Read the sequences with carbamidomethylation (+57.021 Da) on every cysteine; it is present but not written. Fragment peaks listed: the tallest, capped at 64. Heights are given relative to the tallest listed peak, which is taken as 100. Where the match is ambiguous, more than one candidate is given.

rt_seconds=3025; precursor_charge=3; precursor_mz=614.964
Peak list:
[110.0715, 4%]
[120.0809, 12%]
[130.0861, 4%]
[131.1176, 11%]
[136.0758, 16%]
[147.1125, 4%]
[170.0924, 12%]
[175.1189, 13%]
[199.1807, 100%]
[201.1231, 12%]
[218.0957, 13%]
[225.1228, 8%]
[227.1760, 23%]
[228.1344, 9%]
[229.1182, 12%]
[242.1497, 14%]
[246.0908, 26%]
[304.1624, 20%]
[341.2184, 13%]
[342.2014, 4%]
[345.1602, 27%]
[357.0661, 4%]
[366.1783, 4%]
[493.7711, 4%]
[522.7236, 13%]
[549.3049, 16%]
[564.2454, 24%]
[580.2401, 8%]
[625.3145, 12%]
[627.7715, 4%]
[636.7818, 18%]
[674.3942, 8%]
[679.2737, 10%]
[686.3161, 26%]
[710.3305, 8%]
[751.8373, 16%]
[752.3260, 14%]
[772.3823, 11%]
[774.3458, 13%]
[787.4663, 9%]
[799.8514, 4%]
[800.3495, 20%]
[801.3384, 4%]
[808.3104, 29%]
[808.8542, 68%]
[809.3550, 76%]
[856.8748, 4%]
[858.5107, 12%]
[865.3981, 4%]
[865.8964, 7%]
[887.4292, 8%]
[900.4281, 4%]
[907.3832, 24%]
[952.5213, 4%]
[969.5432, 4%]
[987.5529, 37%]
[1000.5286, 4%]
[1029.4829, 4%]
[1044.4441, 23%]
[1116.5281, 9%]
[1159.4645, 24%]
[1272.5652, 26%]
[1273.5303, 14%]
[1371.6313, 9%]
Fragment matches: 175.1189 y1; 304.1624 y2; 564.2454 y4; 679.2737 y5; 808.3104 y6; 907.3832 y7; 1044.4441 y8; 522.7236 y8++; 1159.4645 y9; 580.2401 y9++; 1272.5652 y10; 636.7818 y10++; 1371.6313 y11; 686.3161 y11++; 751.8373 y12++; 808.8542 y13++; 865.3981 y14++; 227.1760 b2; 341.2184 b3; 627.7715 y10-H2O++; 799.8514 y13-H2O++; 800.3495 y13-NH3++; 199.1807 a2; 201.1231 LD-CO internal; 218.0957 NM-CO internal; 228.1344 IN internal; 229.1182 LD internal; 246.0908 NM internal; 345.1602 NMV internal; 366.1783 LDH internal; 110.0715 immonium H; 809.3550 y13++ 13C
First choice: LINMVLDHVEDMEER
Estimated confidence: 99%
Other possibilities: none
PTMs: none; Calculated monoisotopic mass: 1841.8652 Da; Matched intensity: 70%; Bond coverage: 13 of 14; Species: Homo sapiens; Observed mass: 1841.870 Da; Order not shown by the fragments: M12-E13

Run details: Biological source: Homo sapiens. Fragmentation | HCD.